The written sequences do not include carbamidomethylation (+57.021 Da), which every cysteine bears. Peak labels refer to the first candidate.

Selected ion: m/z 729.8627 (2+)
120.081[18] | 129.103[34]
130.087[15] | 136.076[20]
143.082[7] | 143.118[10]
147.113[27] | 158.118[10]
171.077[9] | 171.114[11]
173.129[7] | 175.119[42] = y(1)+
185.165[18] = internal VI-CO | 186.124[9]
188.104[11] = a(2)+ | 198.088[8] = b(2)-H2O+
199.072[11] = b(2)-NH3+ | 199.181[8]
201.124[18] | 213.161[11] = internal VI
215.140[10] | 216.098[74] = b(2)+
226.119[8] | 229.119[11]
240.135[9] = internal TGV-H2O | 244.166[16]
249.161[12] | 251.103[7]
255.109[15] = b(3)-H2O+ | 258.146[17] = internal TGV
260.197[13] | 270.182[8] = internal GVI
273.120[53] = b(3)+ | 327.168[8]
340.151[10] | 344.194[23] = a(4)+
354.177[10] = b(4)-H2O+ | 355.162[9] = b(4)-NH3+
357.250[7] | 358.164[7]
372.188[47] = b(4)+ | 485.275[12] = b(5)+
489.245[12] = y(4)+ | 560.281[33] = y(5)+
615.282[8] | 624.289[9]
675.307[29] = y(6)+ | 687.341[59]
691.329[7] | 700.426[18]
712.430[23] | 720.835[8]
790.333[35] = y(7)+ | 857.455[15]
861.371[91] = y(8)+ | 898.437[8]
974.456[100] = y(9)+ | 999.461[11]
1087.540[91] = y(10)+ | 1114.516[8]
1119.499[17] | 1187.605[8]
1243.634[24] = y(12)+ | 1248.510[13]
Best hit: NTGVILAN[Deamidated]DANAER
Posterior probability: 99%
Modified residues: deamidation on N8
Chemical formula: C59H99N19O24
Precursor mass error: -0.1 ppm
Cleavages seen: 10 of 13
Organism: Homo sapiens
Order not shown by the fragments: N1-T2, N11-E13

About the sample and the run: This sample is of Homo sapiens origin. Conditions of this sample: run type: fraction series; strain: HEK293; material: cells; dose: 250 µg peptide; fraction: 02. Digestion of the proteins employed trypsin. Frag. method: HCD.